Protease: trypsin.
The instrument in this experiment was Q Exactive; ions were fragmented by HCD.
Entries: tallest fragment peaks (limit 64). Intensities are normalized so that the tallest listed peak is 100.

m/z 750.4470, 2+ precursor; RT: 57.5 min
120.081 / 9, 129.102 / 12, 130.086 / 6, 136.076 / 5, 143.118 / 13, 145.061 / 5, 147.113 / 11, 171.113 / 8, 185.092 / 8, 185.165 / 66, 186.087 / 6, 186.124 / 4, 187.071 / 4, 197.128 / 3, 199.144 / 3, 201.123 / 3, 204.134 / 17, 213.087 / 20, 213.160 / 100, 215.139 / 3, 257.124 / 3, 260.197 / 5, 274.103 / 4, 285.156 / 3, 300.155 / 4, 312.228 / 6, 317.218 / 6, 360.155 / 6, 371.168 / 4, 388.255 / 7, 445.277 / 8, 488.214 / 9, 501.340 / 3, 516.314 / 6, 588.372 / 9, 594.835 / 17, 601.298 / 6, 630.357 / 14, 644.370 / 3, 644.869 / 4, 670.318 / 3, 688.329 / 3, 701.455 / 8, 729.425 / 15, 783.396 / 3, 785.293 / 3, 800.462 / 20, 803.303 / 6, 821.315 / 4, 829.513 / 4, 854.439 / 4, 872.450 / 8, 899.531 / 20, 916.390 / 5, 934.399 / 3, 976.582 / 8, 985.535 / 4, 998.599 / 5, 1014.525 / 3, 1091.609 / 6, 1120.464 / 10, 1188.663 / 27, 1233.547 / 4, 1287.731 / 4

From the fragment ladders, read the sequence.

The precursor, m/z 750.4470 with charge state 2+, has neutral mass 1498.879 Da.

y ions read from the C-terminal end; the starting point is water plus a proton (19.018):
y1 147.113: +128.095 = K
y2 204.134: +57.021 = G
y3 317.218: +113.084 = L/I
y4 388.255: +71.037 = A
y5 501.340: +113.085 = L/I
y6 588.372: +87.032 = S
y7 701.455: +113.083 = L/I
y8 829.513: +128.058 = Q
y9 976.582: +147.069 = F
y10 1091.609: +115.027 = D
y11 1188.663: +97.054 = P
y12 1287.731: +99.068 = V
Last y ion to whole peptide (MH+): 212.16 = a gap that fits L/I + V (order open)

b ladder from the N-terminus, baseline proton = 1.007:
b2 213.160: +212.153 = a gap that fits L/I + V (order open)
b3 312.228: +99.068 = V

Putting the steps together: [212.153 Da]VPDFQLSLALGK. This is not a full sequence. L is written for L/I.

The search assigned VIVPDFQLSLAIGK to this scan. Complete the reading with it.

Gap 212.153 -> VI (212.152)
The whole peptide comes to 1498.876 Da, against 1498.879 measured.

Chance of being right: 99%
Peak identities: 213.160 is b2, 185.165 is a2, 1188.663 is y11, 213.087 is int(PD), 204.134 is y2, 594.835 is y11(2+), 143.118 is int(IG-CO), 129.102 is y1-H2O, 147.113 is y1, 588.372 is y6, 488.214 is int(PDFQ), 120.081 is Imm-F, 171.113 is int(IG), 185.092 is int(PD-CO), 976.582 is y9, 701.455 is y7, 388.255 is y4, 360.155 is int(PDF), 601.298 is int(PDFQL), 1091.609 is y10, 317.218 is y3, 312.228 is b3, 130.086 is y1-NH3, 644.869 is y12(2+) 13C, 829.513 is y8, 186.124 is y2-H2O, 1287.731 is y12, 644.370 is y12(2+), 201.123 is int(LS), 688.329 is int(PDFQLS), 501.340 is y5, 197.128 is int(VP)